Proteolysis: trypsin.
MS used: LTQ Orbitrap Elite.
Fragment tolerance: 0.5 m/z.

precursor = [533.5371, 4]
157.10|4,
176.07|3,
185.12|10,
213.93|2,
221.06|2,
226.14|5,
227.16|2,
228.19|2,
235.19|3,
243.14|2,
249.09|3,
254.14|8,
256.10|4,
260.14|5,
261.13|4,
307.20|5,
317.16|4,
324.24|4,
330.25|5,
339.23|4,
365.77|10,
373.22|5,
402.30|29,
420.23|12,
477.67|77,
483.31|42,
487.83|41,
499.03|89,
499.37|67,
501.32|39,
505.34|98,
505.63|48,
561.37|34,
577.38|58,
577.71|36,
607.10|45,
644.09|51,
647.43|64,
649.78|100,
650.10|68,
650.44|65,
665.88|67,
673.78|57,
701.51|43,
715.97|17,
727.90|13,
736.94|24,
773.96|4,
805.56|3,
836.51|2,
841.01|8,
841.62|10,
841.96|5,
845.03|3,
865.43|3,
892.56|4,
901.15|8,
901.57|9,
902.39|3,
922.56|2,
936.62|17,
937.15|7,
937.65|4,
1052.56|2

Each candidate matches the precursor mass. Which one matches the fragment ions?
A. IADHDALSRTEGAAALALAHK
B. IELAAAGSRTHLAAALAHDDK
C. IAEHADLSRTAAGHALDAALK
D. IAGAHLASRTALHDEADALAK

(C)

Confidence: almost certain
Assignments: 157.10 is a2; 185.12 is b2; 226.14 is b4++; 243.14 is y2-NH3; 260.14 is y2; 365.77 is b10+++; 402.30 is y4; 420.23 is y8++; 477.67 is b14+++; 499.03 is y15+++; 501.32 is b15+++; 577.38 is b17+++; 607.10 is y18+++; 647.43 is b13++; 649.78 is y19+++; 673.78 is y20+++; 701.51 is y7; 715.97 is b14++; 805.56 is y16++; 841.01 is y17++; 865.43 is b17++; 901.15 is b18++; 936.62 is b19++